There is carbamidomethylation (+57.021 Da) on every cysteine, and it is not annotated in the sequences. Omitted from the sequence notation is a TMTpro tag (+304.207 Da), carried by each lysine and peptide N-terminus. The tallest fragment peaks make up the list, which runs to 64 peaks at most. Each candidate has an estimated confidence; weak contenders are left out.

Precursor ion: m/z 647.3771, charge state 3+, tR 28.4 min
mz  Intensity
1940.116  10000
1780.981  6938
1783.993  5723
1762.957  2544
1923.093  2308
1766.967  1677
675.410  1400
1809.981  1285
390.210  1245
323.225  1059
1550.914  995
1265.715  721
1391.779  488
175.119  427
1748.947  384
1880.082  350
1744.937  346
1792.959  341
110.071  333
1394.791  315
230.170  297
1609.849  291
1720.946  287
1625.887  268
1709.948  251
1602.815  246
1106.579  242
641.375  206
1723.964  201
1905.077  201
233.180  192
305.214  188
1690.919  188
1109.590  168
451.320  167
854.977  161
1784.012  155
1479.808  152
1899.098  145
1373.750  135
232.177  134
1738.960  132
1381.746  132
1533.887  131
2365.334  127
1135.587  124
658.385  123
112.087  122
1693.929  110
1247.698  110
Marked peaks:
* 112.087 = R-NH3 immonium
* 175.119 = y1
* 305.214 = tag ion
* 390.210 = y3
* 641.375 = prec-H2O 3+
* 658.385 = b3-NH3
* 675.410 = b3
* 1247.698 = y8-H2O
* 1265.715 = y8
* 1479.808 = y10
* 1533.887 = b8-NH3
* 1550.914 = b8
* 1940.116 = prec
Interpretation: RVDQLKSDQSR
Reliability: 0.90
Backbone bonds with an ion: 4 of 10 | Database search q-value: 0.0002 | Source protein: Keratin, type II cytoskeletal 1 (KRT1, P04264) | Taxon: Homo sapiens | Measured neutral mass: 1939.109 Da | Residues whose order the peaks leave open: V2-D3, Q4-D8, Q9-S10

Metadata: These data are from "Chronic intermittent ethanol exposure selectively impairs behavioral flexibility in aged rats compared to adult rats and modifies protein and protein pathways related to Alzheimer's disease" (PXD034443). Sample source (organism): Rattus norvegicus. Recorded for this sample: material: hippocampus; time: aged (70 weeks old at start); tmt mix: ethanol gavage and water gavage rats; fraction: 8. Protease: trypsin. The instrument was Q Exactive HF.